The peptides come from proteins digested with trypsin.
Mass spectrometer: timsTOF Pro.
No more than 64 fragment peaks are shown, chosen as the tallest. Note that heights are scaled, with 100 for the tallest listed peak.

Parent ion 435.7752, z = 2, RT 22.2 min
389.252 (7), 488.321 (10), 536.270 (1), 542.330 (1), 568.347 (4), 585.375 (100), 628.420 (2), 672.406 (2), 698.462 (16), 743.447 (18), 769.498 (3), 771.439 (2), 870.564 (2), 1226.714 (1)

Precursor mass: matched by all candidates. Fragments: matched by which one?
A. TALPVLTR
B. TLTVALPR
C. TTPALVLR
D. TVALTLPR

A
The number of matched b and y ions is 5 for A, 1 for B, 1 for C and 1 for D.

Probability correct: 99%
Peaks accounted for: 389.25 (y3); 488.32 (y4); 585.38 (y5); 698.46 (y6); 769.50 (y7); 568.35 (y5-NH3)